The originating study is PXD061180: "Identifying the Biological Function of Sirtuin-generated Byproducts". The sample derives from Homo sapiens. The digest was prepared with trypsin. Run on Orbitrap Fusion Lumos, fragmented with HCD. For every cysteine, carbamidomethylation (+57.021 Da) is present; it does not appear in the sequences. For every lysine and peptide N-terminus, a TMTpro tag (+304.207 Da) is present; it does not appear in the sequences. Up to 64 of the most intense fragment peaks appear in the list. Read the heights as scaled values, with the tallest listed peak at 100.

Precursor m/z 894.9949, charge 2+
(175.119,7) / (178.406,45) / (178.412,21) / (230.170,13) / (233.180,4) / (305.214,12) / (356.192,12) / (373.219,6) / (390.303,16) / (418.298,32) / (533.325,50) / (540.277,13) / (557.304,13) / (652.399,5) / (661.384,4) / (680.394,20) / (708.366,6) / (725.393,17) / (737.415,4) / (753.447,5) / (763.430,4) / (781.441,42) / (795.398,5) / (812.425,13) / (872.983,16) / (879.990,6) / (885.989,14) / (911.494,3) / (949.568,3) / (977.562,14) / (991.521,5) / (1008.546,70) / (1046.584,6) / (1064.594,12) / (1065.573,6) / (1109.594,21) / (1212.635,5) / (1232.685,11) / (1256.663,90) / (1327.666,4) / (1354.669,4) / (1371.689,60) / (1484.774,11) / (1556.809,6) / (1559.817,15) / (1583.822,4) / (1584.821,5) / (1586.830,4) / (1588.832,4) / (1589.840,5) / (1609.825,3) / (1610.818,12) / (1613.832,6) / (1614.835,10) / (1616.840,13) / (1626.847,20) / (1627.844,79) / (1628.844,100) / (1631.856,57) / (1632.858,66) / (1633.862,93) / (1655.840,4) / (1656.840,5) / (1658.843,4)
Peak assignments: 175.119 -> y1, 373.219 -> y3, 557.304 -> y5, 725.393 -> y7, 812.425 -> y8, 911.494 -> y9, 1008.546 -> y10, 1109.594 -> y11, 1256.663 -> y12, 1371.689 -> y13, 418.298 -> b1, 533.325 -> b2, 680.394 -> b3, 781.441 -> b4, 977.562 -> b6, 1064.594 -> b7, 1232.685 -> b9, 356.192 -> y3-17, 540.277 -> y5-17, 708.366 -> y7-17, 795.398 -> y8-17, 991.521 -> y10-17, 1354.669 -> y13-17, 763.430 -> b4-18, 1046.584 -> b7-18, 390.303 -> a1, 652.399 -> a3, 753.447 -> a4, 949.568 -> a6, 885.989 -> p-18^2+, 305.214 -> whole tag
Assignment: IDFTPVSPAPSPTR [very high]
PTMs: only the fixed ones; Formula: C75[13C]7H130N18[15N]2O24; Intensity explained: 48%; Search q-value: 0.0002; From protein: PABIR family member 2 (PABIR2, Q7Z309); Precursor neutral mass: 1787.975 Da